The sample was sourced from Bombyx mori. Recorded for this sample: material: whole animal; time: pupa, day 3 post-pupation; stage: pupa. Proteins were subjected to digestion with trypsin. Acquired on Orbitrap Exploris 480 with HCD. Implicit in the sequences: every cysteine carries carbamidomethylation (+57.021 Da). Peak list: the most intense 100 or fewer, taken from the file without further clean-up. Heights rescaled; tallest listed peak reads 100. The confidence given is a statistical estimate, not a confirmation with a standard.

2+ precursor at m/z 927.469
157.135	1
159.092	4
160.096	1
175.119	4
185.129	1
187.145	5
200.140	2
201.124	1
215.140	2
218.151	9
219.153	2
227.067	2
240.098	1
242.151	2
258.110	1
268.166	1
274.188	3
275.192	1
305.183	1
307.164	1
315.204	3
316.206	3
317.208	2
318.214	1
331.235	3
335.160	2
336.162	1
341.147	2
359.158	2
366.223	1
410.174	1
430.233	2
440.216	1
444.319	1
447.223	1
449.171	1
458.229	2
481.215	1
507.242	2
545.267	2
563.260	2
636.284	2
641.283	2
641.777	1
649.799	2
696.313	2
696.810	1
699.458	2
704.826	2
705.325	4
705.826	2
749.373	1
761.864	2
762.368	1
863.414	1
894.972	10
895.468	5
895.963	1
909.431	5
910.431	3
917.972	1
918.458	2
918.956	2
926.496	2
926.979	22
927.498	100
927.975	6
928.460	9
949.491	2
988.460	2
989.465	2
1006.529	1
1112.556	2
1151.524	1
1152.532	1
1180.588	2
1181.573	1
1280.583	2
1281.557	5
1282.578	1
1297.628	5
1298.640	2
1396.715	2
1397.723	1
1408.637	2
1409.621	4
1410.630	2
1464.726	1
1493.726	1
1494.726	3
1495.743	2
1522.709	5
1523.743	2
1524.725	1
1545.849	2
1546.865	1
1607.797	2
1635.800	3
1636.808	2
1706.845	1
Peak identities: 305.18 y3 +GTK, 507.24 y5 +SD, 636.28 y6 +E, 749.37 y7 +L, 949.49 y9 +SL, 1112.56 y10 +Y, 1297.63 y12 +GQ, 1396.72 y13 +V, 359.16 b4, 458.23 b5 +V, 1280.58 y12-NH3, 341.15 b4-H2O, 440.22 b5-H2O, 430.23 a5, 918.46 prec-H2O++, 918.96 prec-H2O++ isotope, 1298.64 y12 isotope, 1397.72 y13 isotope
Matches:
1) VGDSVVGQYSLLESDGTK | 90%
PTMs: none | Calculated mass: 1852.9054 Da | Backbone bonds with an ion: 9 of 17 | Source protein: Putative cuticle protein (BmorCPR63, C0H6Q5) | Location: 47-64